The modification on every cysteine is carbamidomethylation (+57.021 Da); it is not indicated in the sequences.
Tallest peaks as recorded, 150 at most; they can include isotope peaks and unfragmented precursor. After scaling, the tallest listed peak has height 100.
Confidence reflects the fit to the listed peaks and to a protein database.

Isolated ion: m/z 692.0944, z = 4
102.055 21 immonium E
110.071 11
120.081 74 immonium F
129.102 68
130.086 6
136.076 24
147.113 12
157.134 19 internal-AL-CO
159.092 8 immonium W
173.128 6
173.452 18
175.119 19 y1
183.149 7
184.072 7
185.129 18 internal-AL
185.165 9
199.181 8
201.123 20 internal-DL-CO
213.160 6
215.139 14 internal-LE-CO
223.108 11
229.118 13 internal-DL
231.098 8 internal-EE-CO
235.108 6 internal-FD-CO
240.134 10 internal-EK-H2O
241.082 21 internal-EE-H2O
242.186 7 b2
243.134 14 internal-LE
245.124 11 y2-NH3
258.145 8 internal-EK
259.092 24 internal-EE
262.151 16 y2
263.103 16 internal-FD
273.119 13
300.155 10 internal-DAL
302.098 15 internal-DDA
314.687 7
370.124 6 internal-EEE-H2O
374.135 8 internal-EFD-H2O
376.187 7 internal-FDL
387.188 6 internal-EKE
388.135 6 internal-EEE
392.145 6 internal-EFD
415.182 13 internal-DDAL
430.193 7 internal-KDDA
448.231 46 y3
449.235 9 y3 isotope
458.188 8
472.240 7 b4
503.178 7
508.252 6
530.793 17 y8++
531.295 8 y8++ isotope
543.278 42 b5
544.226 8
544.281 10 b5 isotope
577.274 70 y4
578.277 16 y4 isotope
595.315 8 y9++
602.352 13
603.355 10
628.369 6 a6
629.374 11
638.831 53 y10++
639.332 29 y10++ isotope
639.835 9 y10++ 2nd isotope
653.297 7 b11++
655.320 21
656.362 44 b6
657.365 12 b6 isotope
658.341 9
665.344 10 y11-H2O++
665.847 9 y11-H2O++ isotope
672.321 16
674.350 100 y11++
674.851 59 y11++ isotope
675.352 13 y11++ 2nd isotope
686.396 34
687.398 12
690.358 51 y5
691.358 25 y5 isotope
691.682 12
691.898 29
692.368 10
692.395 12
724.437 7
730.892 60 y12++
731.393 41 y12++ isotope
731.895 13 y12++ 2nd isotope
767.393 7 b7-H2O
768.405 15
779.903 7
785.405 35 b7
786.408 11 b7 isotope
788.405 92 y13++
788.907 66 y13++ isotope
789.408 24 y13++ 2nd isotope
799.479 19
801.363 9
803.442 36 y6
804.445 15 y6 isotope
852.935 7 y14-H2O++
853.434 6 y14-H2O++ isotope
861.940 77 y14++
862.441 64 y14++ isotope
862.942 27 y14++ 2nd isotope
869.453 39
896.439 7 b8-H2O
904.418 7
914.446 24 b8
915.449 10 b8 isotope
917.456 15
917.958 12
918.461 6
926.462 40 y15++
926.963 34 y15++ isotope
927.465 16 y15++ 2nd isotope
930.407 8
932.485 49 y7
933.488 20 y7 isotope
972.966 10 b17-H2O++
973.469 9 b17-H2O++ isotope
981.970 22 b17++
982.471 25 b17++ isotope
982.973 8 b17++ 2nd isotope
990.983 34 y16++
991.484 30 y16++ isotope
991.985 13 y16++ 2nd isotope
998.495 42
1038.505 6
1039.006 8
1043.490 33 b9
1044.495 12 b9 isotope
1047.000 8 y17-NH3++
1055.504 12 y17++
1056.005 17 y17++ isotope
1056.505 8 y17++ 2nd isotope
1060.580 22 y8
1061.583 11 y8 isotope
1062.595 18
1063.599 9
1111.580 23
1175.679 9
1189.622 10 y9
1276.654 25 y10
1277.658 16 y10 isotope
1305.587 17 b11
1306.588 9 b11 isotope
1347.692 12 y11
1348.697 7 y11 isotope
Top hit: IKDDALEEEFDLASEKELLEWSR
Match probability: 0.99
PTMs: none
Error: +1.5 ppm
Protein match: RNA polymerase sigma factor SigA (rpoD, A0AA86ANB5)
Protein positions: 79-101
Protein's organism: Sulfurospirillum multivorans
Measured neutral mass: 2764.348 Da
Stretches of unproven order: I1-K2

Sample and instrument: The study's record names Sulfurospirillum multivorans and Sulfurospirillum cavolei NBRC 109482. The sample: material: cells; extract: crude extract, short SDS gel cleanup. Digestion: trypsin. MS instrument: Orbitrap Fusion | fragmentation: HCD.